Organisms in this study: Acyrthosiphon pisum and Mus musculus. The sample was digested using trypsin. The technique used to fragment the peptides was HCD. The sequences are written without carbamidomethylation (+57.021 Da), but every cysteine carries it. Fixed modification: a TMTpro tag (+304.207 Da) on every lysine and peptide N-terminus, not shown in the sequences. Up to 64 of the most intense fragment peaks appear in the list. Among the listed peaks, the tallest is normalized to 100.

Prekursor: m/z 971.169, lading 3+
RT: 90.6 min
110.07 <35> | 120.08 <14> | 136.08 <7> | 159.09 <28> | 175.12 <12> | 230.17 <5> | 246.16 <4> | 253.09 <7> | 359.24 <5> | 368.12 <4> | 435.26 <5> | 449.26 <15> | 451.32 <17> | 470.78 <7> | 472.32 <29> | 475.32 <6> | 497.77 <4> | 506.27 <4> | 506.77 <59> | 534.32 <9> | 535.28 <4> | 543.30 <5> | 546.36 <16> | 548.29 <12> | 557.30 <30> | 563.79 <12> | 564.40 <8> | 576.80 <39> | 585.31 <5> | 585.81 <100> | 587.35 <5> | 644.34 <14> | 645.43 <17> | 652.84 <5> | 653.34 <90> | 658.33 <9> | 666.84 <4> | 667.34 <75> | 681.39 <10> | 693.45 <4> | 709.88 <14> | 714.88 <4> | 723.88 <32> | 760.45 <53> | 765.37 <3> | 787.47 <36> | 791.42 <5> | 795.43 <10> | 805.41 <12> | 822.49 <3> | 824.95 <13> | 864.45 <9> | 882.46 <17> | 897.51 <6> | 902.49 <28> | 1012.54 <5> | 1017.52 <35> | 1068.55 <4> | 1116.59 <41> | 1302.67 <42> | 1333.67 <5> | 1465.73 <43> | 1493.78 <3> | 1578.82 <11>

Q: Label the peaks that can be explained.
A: y1 175.12, y2 246.16, y3 359.24, y4 472.32, y5 587.35, y7 787.47, y8 902.49, y9 1017.52, y10 1116.59, y11 1302.67, y12 1465.73, y13 1578.82, b2 475.32, b3 546.36, b4 645.43, b5 760.45, b6 897.51, b6^2 449.26, b7 1012.54, b7^2 506.77, b8^2 557.30, b9^2 585.81, b10 1333.67, b10^2 667.34, b11^2 723.88, b12^2 805.41, b7-H2O^2 497.77, b8-H2O^2 548.29, b9-H2O^2 576.80, b10-H2O^2 658.33, b11-H2O^2 714.88, internal-DH 253.09, internal-DHD 368.12, H immonium 110.07, Y immonium 136.08, W immonium 159.09

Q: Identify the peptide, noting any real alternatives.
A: GLAVDHDTGYIYWVDDSLDIIAR
P(correct): 0.99

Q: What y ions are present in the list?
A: y1, y2, y3, y4, y5, y7, y8, y9, y10, y11, y12 and y13.

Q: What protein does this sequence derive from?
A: Low-density lipoprotein receptor-related protein 2 (Lrp2, A2ARV4, Mus musculus), residues 2239 to 2261.

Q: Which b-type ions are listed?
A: b2, b3, b4, b5, b6, b7, b8, b9, b10, b11 and b12.

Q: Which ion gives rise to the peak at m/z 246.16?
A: m/z: 246.16 | Ion: y2 | Description: the last 2 residues (AR), charge 1+